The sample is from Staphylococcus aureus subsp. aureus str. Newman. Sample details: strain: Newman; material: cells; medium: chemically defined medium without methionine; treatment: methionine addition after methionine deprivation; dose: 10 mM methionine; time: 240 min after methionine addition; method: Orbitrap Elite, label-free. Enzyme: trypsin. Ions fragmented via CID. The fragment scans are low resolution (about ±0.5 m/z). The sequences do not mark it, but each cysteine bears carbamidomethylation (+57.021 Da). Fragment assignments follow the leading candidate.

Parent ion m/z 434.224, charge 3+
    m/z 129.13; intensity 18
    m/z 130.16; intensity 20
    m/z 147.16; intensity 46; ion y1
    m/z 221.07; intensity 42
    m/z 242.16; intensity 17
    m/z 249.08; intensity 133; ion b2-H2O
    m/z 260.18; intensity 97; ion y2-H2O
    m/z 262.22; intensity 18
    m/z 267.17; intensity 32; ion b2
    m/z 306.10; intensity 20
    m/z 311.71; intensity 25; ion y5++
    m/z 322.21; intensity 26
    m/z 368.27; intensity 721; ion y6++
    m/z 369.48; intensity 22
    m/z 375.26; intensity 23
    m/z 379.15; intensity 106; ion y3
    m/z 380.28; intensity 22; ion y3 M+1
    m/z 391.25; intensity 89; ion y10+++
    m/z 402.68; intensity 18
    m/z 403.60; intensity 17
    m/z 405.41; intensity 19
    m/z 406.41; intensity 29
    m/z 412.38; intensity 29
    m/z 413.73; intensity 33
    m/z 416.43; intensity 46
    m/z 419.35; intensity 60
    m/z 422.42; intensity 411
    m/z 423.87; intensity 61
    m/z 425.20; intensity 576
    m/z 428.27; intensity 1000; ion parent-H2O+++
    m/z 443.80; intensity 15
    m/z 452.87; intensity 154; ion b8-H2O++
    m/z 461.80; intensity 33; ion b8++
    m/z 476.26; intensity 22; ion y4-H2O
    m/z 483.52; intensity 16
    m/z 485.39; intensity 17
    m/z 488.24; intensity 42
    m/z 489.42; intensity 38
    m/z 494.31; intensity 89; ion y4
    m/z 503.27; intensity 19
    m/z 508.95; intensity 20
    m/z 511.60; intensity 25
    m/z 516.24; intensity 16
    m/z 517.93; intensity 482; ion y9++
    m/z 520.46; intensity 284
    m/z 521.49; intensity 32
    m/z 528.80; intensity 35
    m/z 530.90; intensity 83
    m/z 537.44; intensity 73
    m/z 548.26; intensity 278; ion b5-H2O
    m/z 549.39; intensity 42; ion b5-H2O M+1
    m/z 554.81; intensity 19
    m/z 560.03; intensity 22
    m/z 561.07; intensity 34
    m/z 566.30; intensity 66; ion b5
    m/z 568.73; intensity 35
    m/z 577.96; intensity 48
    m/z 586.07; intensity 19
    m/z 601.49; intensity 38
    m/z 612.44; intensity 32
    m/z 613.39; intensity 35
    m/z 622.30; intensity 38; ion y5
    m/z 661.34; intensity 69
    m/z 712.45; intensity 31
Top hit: EHGIEIKDTMK - 99%
Chemical formula: C55H93N15O19S
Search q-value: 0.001
Order not fixed by the main ion series: G3-E5, T9-M10